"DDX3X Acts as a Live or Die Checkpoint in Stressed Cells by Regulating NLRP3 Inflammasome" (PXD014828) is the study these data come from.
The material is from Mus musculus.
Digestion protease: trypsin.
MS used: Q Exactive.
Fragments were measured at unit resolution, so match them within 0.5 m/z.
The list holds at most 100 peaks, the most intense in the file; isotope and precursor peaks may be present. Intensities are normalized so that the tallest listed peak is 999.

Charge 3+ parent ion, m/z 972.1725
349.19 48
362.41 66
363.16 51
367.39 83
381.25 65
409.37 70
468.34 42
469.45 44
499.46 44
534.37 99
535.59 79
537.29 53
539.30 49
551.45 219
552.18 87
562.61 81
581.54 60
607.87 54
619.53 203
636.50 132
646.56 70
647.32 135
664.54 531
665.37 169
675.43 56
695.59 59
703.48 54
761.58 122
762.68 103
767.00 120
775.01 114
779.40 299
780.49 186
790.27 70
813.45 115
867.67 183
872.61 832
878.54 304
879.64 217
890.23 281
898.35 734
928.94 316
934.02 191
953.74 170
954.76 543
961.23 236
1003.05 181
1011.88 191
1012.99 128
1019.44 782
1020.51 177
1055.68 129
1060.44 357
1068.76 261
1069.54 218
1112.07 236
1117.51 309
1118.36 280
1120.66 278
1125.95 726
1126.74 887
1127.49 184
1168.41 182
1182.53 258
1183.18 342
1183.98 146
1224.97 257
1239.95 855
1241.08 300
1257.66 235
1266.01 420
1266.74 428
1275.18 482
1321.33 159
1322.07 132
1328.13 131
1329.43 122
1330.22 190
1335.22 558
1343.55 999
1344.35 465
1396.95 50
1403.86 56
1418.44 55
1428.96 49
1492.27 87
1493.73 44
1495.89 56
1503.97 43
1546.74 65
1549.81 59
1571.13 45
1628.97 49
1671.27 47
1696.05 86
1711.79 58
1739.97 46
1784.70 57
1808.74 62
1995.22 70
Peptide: LGEHNIN(deam)VLEGNEQFIDAANIIKHPK (likely, 70%); or LGEHN(deam)INVLEGNEQFIDAANIIKHPK (long shot, 15%); or something else (long shot, 15%)
The doubt is over which residue is modified.
Measured neutral mass: 2913.496 Da
Annotated peaks (best match):
y3-H2O	363.16
y3	381.25
a4	409.37
b5-NH3	534.37
b5	551.45
b6-NH3	647.32
b6	664.54
b6 M+1	665.37
b7-H2O	761.58
b14++	775.01
b7	779.40
b7 M+1	780.49
y23+++	872.61
b8	878.54
b8 M+1	879.64
y16++	898.35
b17-H2O++ or y17-H2O++	953.74
y18++	1019.44
y19++	1068.76
b10	1120.66
y20++	1125.95
y21++	1182.53
y22++	1239.95
b15	1696.05
b18	1995.22